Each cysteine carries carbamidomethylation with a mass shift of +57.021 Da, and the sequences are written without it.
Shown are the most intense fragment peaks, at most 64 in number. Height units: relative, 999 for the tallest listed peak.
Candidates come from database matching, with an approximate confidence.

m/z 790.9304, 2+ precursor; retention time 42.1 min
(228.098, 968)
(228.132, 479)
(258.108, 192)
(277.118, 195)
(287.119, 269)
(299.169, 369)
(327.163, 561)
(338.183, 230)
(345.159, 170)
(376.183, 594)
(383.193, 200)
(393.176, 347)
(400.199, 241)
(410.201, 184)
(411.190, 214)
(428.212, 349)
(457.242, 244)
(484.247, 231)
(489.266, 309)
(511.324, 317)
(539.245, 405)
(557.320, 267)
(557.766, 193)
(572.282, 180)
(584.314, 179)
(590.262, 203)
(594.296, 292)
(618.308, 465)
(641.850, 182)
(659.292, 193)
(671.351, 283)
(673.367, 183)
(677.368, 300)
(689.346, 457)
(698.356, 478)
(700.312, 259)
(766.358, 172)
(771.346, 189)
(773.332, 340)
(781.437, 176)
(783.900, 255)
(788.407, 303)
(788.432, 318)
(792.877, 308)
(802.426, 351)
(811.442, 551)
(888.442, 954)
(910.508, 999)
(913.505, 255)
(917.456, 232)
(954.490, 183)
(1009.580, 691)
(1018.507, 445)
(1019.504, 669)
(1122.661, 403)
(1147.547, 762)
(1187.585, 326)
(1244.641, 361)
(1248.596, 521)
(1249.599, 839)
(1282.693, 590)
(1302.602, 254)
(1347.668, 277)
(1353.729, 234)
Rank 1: NLACLVVLNVSHNK (99%)
PTMs: only the fixed ones
Theoretical neutral mass: 1579.8504 Da
Error: -2.7 ppm
Matched intensity: 26%
Backbone bonds with an ion: 8 of 13
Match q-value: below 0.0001
Stretches of unproven order: N1-L2, V10-K14
Fragment annotation:
(228.098, 968) ?
(228.132, 479) b2
(258.108, 192) ?
(277.118, 195) ?
(287.119, 269) ?
(299.169, 369) b3
(327.163, 561) ?
(338.183, 230) ?
(345.159, 170) int(LAC)
(376.183, 594) ?
(383.193, 200) ?
(393.176, 347) ?
(400.199, 241) ?
(410.201, 184) ?
(411.190, 214) ?
(428.212, 349) ?
(457.242, 244) ?
(484.247, 231) ?
(489.266, 309) ?
(511.324, 317) ?
(539.245, 405) ?
(557.320, 267) ?
(557.766, 193) ?
(572.282, 180) b5
(584.314, 179) y5
(590.262, 203) ?
(594.296, 292) ?
(618.308, 465) ?
(641.850, 182) y11(2+)
(659.292, 193) ?
(671.351, 283) b6
(673.367, 183) ?
(677.368, 300) y12(2+)
(689.346, 457) ?
(698.356, 478) y6
(700.312, 259) ?
(766.358, 172) ?
(771.346, 189) ?
(773.332, 340) ?
(781.437, 176) ?
(783.900, 255) ?
(788.407, 303) ?
(788.432, 318) ?
(792.877, 308) ?
(802.426, 351) ?
(811.442, 551) y7
(888.442, 954) ?
(910.508, 999) y8
(913.505, 255) ?
(917.456, 232) ?
(954.490, 183) ?
(1009.580, 691) y9
(1018.507, 445) ?
(1019.504, 669) ?
(1122.661, 403) y10
(1147.547, 762) ?
(1187.585, 326) ?
(1244.641, 361) ?
(1248.596, 521) ?
(1249.599, 839) ?
(1282.693, 590) y11
(1302.602, 254) ?
(1347.668, 277) ?
(1353.729, 234) y12

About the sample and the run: Sample species: Arabidopsis thaliana. Conditions of this sample: extract: IgG bead affinity purification, in-gel tryptic digest. The proteins underwent trypsin digestion. The measurements were made on maXis.